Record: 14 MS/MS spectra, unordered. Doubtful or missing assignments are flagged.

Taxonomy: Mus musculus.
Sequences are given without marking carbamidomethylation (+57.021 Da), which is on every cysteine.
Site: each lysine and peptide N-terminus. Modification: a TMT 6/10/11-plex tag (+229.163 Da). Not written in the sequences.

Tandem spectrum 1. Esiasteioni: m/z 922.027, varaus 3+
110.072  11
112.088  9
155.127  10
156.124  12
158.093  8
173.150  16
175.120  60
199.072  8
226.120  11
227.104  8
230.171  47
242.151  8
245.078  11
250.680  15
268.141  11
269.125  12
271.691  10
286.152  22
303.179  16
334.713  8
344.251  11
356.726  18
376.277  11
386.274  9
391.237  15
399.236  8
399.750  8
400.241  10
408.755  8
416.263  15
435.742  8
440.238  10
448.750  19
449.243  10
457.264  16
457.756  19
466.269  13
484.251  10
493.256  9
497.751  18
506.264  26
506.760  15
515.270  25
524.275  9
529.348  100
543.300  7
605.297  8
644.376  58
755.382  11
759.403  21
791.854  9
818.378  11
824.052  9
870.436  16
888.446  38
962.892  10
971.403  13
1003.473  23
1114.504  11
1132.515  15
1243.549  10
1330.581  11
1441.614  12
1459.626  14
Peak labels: R-NH3 immonium = 112.088, y1-NH3 = 158.093, y1 = 175.120, tag ion = 230.171, internal LQ = 242.151, internal DE = 245.078, b2(2+) = 271.691, y2-NH3 = 286.152, y2 = 303.179, b4-H3PO4(2+) = 356.726, b1 = 386.274, y3-NH3 = 399.236, y3 = 416.263, y4 = 529.348, y5 = 644.376, y6 = 759.403, y7-H2O = 870.436, y7 = 888.446, y8 = 1003.473, y9-H2O = 1114.504, y9 = 1132.515, y10-H2O = 1243.549, y11-H3PO4 = 1330.581, y12-H3PO4 = 1459.626
Potential peptides: {"RRTS(ph)S(ph)DDES(ph)EEDEDDLLQR": "favoured, 70%", "RRT(ph)SS(ph)DDES(ph)EEDEDDLLQR": "outside chance, 25%"}
The peaks do not settle the modification site.
Protein match: U3 small nucleolar RNA-associated protein 18 homolog (Utp18, Q5SSI6) | Position in protein: 198-216

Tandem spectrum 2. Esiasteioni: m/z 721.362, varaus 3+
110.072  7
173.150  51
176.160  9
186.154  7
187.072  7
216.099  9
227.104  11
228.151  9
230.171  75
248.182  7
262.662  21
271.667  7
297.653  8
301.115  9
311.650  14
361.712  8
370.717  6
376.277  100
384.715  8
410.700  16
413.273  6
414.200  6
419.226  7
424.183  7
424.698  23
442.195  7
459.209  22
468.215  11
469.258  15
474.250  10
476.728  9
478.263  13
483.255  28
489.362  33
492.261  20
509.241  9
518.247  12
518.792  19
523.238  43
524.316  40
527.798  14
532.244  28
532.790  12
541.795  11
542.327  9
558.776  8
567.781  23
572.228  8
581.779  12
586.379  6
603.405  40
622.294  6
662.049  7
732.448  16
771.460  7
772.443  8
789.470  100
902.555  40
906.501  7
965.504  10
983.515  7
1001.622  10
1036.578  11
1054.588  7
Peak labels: internal GE = 187.072, internal SQ = 216.099, internal PE = 227.104, b2-H3PO4(2+) = 228.151, tag ion = 230.171, internal GEN = 301.115, b3-H3PO4(2+) = 311.650, y1 = 376.277, internal IGEN = 414.200, b5-H3PO4(2+) = 424.698, internal PESQ = 442.195, b6-H3PO4(2+) = 468.215, y2 = 489.362, b7-H3PO4(2+) = 532.244, b7-H2O(2+) = 572.228, b8-H3PO4(2+) = 581.779, y3-NH3 = 586.379, y3 = 603.405, b3-H3PO4 = 622.294, y4 = 732.448, y5-H2O = 771.460, y5-NH3 = 772.443, y5 = 789.470, y6 = 902.555, y7 = 1001.622
Potential peptides: {"S(ph)RS(ph)PESQVIGENIK": "favoured, 70%", "S(ph)RSPES(ph)QVIGENIK": "outside chance, 20%", "SRS(ph)PES(ph)QVIGENIK": "outside chance, 5%"}
The peaks do not settle the modification site.

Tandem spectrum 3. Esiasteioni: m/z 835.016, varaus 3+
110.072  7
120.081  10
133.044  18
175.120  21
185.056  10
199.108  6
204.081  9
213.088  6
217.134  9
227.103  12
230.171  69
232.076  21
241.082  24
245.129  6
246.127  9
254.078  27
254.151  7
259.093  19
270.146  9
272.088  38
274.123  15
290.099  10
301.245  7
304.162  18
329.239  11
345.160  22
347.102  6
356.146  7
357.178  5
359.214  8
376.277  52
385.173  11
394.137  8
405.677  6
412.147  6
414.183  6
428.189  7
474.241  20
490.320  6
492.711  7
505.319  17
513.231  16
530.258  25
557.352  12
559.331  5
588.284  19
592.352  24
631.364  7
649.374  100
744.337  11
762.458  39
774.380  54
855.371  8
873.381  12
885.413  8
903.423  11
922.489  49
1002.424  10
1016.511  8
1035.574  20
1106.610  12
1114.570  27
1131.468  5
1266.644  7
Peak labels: F immonium = 120.081, y1 = 175.120, tag ion = 230.171, y2 = 304.162, internal PEE = 356.146, b1 = 359.214, b2 = 474.241, y4-NH3 = 513.231, y4 = 530.258, b3 = 588.284, b5-H3PO4 = 744.337, y6 = 774.380, b6-H3PO4 = 873.381, y7-H2O = 885.413, y7 = 903.423, b7-H3PO4 = 1002.424, y8 = 1016.511, b8-H3PO4 = 1131.468
Potential peptides: {"EDNS(ph)SEEEEEIEPFPEER": "favoured, 65%", "EDNSS(ph)EEEEEIEPFPEER": "outside chance, 35%"}
The peaks do not settle the modification site.
Protein match: AT-rich interactive domain-containing protein 4B (Arid4b, A2CG63) | Position in protein: 292-309

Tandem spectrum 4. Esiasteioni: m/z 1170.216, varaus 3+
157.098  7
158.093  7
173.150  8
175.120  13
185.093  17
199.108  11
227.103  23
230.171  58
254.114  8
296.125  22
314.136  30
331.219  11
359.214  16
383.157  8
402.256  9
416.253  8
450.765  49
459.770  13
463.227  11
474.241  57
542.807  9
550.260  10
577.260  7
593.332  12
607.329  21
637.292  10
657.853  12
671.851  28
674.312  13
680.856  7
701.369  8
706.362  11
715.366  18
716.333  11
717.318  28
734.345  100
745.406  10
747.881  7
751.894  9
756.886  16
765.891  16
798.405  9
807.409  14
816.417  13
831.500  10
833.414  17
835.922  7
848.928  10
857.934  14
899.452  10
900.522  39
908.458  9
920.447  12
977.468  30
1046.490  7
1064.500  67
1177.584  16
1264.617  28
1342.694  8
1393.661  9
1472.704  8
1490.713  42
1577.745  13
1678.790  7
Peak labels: internal PS-CO = 157.098, y1-NH3 = 158.093, y1 = 175.120, internal PS = 185.093, internal PE-CO = 199.108, internal PE = 227.103, tag ion = 230.171, internal PSE-H2O = 296.125, internal PSE = 314.136, a1 = 331.219, b1 = 359.214, b3(2+) = 416.253, b4-H3PO4(2+) = 450.765, y5 = 463.227, b2 = 474.241, b6-H3PO4(2+) = 542.807, y6 = 550.260, b7-H3PO4(2+) = 607.329, y7 = 637.292, b8-H3PO4(2+) = 671.851, b9-H3PO4(2+) = 715.366, y8-H2O = 716.333, y8-NH3 = 717.318, y8 = 734.345, b10-H3PO4(2+) = 765.891, b3 = 831.500, y9 = 833.414, b4-H3PO4 = 900.522, y10 = 920.447, y11 = 977.468, y12-H2O = 1046.490, y12 = 1064.500, y13 = 1177.584, y14 = 1264.617, b8-H3PO4 = 1342.694, y15 = 1393.661, y16-H2O = 1472.704, y16 = 1490.713, y17 = 1577.745, y18 = 1678.790
Potential peptides: {"EDKS(ph)PSEESTTTTSPESISGSVPSSGSSGR": "probable, 90%", "EDKSPS(ph)EESTTTTSPESISGSVPSSGSSGR": "outside chance, 10%"}
The peaks do not settle the modification site.
Modifications: phosphorylation on S4 | Molecular formula: C133[13C]8H233N36[15N]2O63P | Backbone bonds with an ion: 18 of 29 | Protein match: UV excision repair protein RAD23 homolog A (Rad23a, P54726) | Position in protein: 120-149

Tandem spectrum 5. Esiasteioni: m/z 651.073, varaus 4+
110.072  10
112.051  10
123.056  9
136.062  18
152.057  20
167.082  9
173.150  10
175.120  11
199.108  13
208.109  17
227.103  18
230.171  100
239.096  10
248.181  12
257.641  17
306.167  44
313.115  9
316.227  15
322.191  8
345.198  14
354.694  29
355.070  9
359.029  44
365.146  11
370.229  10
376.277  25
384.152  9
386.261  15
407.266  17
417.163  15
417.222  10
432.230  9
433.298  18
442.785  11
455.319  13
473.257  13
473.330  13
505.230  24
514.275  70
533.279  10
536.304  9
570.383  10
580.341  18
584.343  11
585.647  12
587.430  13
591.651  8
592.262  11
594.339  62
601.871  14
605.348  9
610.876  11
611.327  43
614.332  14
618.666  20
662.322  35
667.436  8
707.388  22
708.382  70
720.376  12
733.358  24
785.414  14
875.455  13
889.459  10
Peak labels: no assignments
Potential peptides: unassigned

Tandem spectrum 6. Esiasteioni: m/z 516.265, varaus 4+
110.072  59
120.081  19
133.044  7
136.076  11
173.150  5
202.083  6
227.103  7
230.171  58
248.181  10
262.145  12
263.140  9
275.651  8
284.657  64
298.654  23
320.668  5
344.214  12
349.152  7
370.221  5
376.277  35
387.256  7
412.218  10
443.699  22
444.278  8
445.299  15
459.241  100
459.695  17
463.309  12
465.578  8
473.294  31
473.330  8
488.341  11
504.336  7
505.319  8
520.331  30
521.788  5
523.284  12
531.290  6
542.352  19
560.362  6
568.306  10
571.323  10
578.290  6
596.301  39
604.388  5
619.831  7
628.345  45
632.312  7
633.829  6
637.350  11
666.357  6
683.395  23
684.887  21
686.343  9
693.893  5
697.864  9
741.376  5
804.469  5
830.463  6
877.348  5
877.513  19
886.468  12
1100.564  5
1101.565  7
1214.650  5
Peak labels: H immonium = 110.072, C(cam) immonium = 133.044, tag ion = 230.171, b3(2+) = 298.654, b1 = 344.214, internal NVR = 370.221, y1 = 376.277, b5(2+) = 412.218, y2-H2O = 445.299, b2 = 459.241, y2 = 463.309, y7-H3PO4(2+) = 521.788, b7-NH3(2+) = 531.290, y3-H2O = 542.352, y3 = 560.362, a3 = 568.306, y8-H3PO4(2+) = 571.323, b3-H2O = 578.290, b3 = 596.301, y9-H3PO4(2+) = 628.345, y10-H3PO4(2+) = 684.887, y6-H3PO4 = 886.468
Potential peptides: {"NDHLNVRPS(ph)CPSK": "favoured, 65%", "NDHLNVRPSCPS(ph)K": "outside chance, 35%"}
The peaks do not settle the modification site.
Protein match: A-kinase anchor protein SPHKAP (Sphkap, Q6NSW3) | Position in protein: 1156-1168

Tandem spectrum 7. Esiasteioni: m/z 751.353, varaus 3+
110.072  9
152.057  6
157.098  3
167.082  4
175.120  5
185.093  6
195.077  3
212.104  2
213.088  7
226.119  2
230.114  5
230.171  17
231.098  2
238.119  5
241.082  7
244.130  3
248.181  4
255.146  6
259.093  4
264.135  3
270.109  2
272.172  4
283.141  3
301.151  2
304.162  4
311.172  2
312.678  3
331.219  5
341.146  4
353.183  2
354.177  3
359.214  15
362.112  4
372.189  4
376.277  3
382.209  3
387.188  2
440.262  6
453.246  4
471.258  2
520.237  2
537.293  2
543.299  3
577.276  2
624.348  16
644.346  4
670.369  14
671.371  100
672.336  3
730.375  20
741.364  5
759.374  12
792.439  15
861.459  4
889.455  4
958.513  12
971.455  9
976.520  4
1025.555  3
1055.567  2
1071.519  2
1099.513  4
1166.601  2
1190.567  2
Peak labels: y1 = 175.120, tag ion = 230.171, y2-NH3 = 255.146, y2 = 272.172, y6-NH3(2+) = 304.162, y6(2+) = 312.678, a1 = 331.219, internal PDQ = 341.146, internal PAPS = 353.183, b1 = 359.214, internal PPS(ph) = 362.112, y4 = 440.262, y10-NH3(2+) = 520.237, b3 = 543.299, y11(2+) = 577.276, y6 = 624.348, a4 = 644.346, b4 = 672.336, b5-H2O = 741.364, b5 = 759.374, y8 = 792.439, y9-H3PO4 = 861.459, y10-H3PO4 = 958.513, b7 = 971.455, y11-H3PO4 = 1055.567, a8 = 1071.519, b8 = 1099.513
Potential peptides: {"EPSESPDQPPS(ph)PAPSPAPR": "secure, 99%"}
Modifications: phosphorylation on S11 | Molecular formula: C91[13C]4H148N24[15N]O36P | Backbone bonds with an ion: 11 of 18 | Protein match: Zinc finger homeobox protein 2 (Zfhx2, Q2MHN3) | Position in protein: 1108-1126

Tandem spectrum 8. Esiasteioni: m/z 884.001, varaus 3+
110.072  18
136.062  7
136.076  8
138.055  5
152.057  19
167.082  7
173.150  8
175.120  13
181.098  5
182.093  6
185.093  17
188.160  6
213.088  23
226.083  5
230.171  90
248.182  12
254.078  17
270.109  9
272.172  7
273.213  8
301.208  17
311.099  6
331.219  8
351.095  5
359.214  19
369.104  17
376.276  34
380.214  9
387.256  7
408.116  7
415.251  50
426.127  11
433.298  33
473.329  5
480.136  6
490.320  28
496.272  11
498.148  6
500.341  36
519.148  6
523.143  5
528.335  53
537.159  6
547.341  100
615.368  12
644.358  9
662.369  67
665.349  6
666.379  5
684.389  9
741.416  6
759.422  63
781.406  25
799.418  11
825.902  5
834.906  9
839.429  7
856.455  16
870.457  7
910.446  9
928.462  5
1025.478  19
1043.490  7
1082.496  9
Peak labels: internal PD-CO = 185.093, internal PD = 213.088, tag ion = 230.171, internal PDG = 270.109, a1 = 273.213, b1 = 301.208, y1 = 376.276, y6(2+) = 380.214, a2 = 387.256, b2 = 415.251, y2 = 433.298, y3 = 490.320, a3 = 500.341, b3 = 528.335, y4 = 547.341, b4 = 615.368, y5-H2O = 644.358, y5 = 662.369, b5-H3PO4 = 684.389, y6-H2O = 741.416, y6 = 759.422, b6-H3PO4 = 799.418, y7-H2O = 870.457, b7-H3PO4 = 928.462, b8-H3PO4 = 1043.490
Potential peptides: {"ANLSS(ph)DEDGS(ph)S(ph)DDEPDGGGK": "probable, 95%"}
Modifications: phosphorylation on S5, phosphorylation on S10 and phosphorylation on S11 | Molecular formula: C90[13C]8H157N24[15N]2O53P3 | Backbone bonds with an ion: 10 of 19 | Protein match: Transcriptional regulator ATRX (Atrx, Q61687) | Position in protein: 1261-1280

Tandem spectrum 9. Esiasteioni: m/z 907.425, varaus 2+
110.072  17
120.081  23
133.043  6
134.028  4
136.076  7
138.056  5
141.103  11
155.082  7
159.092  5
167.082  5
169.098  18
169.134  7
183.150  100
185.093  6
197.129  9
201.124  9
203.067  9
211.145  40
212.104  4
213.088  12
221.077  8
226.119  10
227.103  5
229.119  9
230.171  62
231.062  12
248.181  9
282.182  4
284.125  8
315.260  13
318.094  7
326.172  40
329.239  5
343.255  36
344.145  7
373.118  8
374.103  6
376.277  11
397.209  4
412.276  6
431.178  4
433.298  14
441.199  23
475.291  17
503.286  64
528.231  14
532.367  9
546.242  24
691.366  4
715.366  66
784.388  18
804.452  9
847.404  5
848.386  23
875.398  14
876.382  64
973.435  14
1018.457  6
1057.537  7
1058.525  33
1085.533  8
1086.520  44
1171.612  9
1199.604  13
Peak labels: C(cam) immonium = 133.043, tag ion = 230.171, a1 = 315.260, b1 = 343.255, y1 = 376.277, y2 = 433.298, a2 = 475.291, b2 = 503.286, y7 = 1057.537
Potential peptides: {"LCSS(ph)CGLT(ph)LGK": "uncertain, 55%", "LCS(ph)SCGLT(ph)LGK": "uncertain, 40%"}
The peaks do not settle the modification site.
Protein match: LIM and calponin homology domains-containing protein 1 (Limch1, Q3UH68) | Position in protein: 986-996

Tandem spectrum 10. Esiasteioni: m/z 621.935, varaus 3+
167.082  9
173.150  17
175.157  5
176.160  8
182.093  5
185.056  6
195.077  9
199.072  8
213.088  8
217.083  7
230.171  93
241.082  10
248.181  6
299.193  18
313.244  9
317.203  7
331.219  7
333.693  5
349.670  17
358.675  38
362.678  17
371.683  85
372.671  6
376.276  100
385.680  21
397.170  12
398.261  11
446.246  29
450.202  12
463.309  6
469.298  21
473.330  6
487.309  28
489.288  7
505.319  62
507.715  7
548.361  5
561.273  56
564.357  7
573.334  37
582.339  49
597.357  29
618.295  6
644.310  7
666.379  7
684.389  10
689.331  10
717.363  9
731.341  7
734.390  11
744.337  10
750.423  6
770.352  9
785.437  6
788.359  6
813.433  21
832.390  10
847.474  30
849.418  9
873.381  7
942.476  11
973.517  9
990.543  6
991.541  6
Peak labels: tag ion = 230.171, b1 = 331.219, y1 = 376.276, b2 = 446.246, y2-H2O = 487.309, y2 = 505.319, b3 = 561.273, b4-H2O = 644.310, y4-NH3 = 717.363, b5-H3PO4 = 731.341, y4 = 734.390, b6-H3PO4 = 788.359, y5-NH3 = 832.390, y5 = 849.418
Potential peptides: {"TDDTS(ph)GEDNDEK": "uncertain, 60%", "TDDT(ph)SGEDNDEK": "uncertain, 40%"}
The peaks do not settle the modification site.
Protein match: Nuclear receptor corepressor 2 (Ncor2, Q9WU42) | Position in protein: 546-557

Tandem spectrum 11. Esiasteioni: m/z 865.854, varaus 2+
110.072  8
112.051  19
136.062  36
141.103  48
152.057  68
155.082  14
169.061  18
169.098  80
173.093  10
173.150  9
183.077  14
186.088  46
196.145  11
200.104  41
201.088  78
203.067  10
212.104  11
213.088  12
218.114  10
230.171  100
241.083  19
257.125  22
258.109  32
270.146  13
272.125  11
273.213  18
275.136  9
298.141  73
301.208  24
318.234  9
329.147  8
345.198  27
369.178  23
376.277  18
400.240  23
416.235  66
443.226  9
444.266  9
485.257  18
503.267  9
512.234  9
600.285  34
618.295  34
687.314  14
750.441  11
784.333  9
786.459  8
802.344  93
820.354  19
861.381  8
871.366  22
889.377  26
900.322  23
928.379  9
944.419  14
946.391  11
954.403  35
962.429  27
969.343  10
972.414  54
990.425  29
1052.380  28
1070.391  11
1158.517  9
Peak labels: y2-H2O = 200.104, y2-NH3 = 201.088, y2 = 218.114, tag ion = 230.171, y3-H2O = 257.125, y3-NH3 = 258.109, internal TPA = 270.146, internal AEA = 272.125, a1 = 273.213, y3 = 275.136, internal PAE = 298.141, b1 = 301.208, y4-NH3 = 329.147, internal PAEA = 369.178, b2 = 416.235, b3-H2O = 485.257, b3 = 503.267, b4-H2O = 600.285, b4 = 618.295, b5-H3PO4 = 687.314, b6-H3PO4 = 802.344, b7-H3PO4 = 889.377, b6 = 900.322, b7-H2O = 969.343, b8-H3PO4 = 990.425, b8-H2O = 1070.391, b10-H3PO4 = 1158.517
Potential peptides: {"ADSDS(ph)DSTPAEAGQA": "favoured, 80%", "ADSDSDST(ph)PAEAGQA": "outside chance, 10%", "ADSDSDS(ph)TPAEAGQA": "outside chance, 5%"}
The peaks do not settle the modification site.
Protein match: Zinc fingers and homeoboxes protein 2 (Zhx2, Q8C0C0) | Position in protein: 822-836

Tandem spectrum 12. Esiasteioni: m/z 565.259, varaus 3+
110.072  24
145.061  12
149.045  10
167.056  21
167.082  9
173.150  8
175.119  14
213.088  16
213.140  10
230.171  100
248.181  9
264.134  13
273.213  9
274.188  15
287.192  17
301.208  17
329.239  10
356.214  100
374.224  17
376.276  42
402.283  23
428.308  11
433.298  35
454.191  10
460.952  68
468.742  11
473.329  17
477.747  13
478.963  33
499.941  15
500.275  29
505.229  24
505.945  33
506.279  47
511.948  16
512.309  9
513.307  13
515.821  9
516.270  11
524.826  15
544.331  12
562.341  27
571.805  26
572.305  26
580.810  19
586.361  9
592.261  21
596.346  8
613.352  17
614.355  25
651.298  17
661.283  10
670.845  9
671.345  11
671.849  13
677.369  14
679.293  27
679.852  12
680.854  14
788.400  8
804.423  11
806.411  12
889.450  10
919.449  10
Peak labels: tag ion = 230.171, b1 = 287.192, b2-H3PO4 = 356.214, y1 = 376.276, y2 = 433.298, b2 = 454.191, y3-H2O = 544.331, y3 = 562.341, y8-H3PO4(2+) = 571.805, y8-H3PO4(2+) 13C = 572.305, y4 = 677.369, y5-H2O = 788.400, y5 = 806.411, y6-H3PO4 = 889.450
Potential peptides: {"GS(ph)PRT(ph)EDEGK": "secure, 99%"}
Modifications: phosphorylation on S2 and phosphorylation on T5 | Molecular formula: C58[13C]8H112N16[15N]2O29P2 | Backbone bonds with an ion: 7 of 9 | Protein match: Splicing regulatory glutamine/lysine-rich protein 1 (Srek1, Q8BZX4) | Position in protein: 464-473

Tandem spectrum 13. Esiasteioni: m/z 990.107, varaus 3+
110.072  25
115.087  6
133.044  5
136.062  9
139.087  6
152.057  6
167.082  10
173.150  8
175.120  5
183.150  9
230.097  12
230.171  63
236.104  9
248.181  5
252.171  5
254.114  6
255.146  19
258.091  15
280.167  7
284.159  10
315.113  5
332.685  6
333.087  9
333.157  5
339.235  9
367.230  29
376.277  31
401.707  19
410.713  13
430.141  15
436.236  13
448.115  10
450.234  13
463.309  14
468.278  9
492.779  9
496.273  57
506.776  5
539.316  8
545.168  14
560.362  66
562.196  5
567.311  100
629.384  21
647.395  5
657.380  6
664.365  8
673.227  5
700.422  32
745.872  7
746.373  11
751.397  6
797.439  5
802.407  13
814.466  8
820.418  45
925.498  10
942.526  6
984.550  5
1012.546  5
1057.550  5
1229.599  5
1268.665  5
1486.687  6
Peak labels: H immonium = 110.072, C(cam) immonium = 133.044, internal PC-CO = 230.097, tag ion = 230.171, internal PC = 258.091, b3(2+) = 284.159, internal PCG = 315.113, b4(2+) = 332.685, internal CGD = 333.087, a1 = 339.235, b1 = 367.230, y1 = 376.277, b6-H3PO4(2+) = 410.713, internal PCGD = 430.141, internal CGDD = 448.115, y2 = 463.309, a2 = 468.278, b2 = 496.273, a3 = 539.316, internal PCGDD = 545.168, y3 = 560.362, b3 = 567.311, y4-H3PO4 = 629.384, b4 = 664.365, internal PCGDDQ = 673.227, y5-H3PO4 = 700.422, b5 = 751.397, y6-H3PO4 = 814.466, b6-H3PO4 = 820.418, y7-H3PO4 = 942.526, y8-H3PO4 = 1057.550, y10-H3PO4 = 1229.599, y12-H3PO4 = 1486.687
Potential peptides: {"HEAPSS(ph)PLAGQPCGDDQNAS(ph)PSK": "probable, 95%"}
Modifications: phosphorylation on S6 and phosphorylation on S20 | Molecular formula: C111[13C]8H190N32[15N]2O48P2S | Backbone bonds with an ion: 8 of 22

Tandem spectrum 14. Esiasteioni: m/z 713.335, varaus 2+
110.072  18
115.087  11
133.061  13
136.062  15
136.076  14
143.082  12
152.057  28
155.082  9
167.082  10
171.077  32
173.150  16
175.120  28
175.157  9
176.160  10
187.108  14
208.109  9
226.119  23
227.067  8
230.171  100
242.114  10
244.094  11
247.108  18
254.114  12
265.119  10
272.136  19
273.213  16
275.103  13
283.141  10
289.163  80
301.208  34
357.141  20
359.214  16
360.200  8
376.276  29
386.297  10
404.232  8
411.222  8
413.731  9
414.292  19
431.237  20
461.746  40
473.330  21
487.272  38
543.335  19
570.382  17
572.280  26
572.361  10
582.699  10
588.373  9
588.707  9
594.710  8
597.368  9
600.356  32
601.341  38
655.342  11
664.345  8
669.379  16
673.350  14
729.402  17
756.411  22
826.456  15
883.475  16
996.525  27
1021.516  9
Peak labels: y1 = 175.120, tag ion = 230.171, y2-NH3 = 272.136, a1 = 273.213, y2 = 289.163, b1 = 301.208, a2 = 386.297, b2 = 414.292, b3 = 543.335, y5 = 572.280, a4 = 572.361, b4 = 600.356, prec-H3PO4(2+) = 664.345, b5-H2O = 669.379, b6-H3PO4 = 756.411
Potential peptides: {"AIEGSS(ph)PADNR": "uncertain, 60%", "AIEGS(ph)SPADNR": "uncertain, 40%"}
The peaks do not settle the modification site.
Protein match: Phosphatidylinositol-3,5-bisphosphate 3-phosphatase MTMR6 (Mtmr6, Q8VE11) | Position in protein: 580-590